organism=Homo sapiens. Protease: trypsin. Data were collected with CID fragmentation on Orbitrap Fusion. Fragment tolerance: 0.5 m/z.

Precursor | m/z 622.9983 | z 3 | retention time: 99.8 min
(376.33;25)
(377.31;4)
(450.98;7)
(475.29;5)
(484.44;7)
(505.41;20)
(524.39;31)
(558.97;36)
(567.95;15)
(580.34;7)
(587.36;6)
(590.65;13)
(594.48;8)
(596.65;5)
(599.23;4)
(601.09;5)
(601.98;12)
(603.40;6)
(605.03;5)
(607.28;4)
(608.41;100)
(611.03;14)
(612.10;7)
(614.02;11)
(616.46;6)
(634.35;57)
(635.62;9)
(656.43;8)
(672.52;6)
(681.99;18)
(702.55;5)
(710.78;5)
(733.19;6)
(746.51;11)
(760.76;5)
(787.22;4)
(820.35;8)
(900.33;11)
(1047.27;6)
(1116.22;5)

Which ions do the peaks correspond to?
{"y1 +K[TMT6plex]": 376.33, "y2 +E": 505.41, "y3 +E": 634.35, "y4 +V": 733.19, "y5 +S": 820.35, "y6++ +M[Oxidation]": 484.44, "b4": 672.52, "b5 +D": 787.22, "b6 +I": 900.33, "b6++": 450.98, "b7++ +M[Oxidation]": 524.39, "b8++ +S": 567.95, "b10++ +VE": 681.99, "b11++ +E": 746.51, "y6-H2O++": 475.29, "b8-H2O++": 558.97, "b9-H2O++": 608.41, "y1 isotope": 377.31}

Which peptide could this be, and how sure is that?
[TMT6plex]-ELAEDIM[Oxidation]SVEEK[TMT6plex]
Posterior probability: 99%

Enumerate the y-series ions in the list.
y1, y2, y3, y4, y5 and y6.

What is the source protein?
Tetratricopeptide repeat protein 19, mitochondrial (TTC19, Q6DKK2), residues 218 to 229.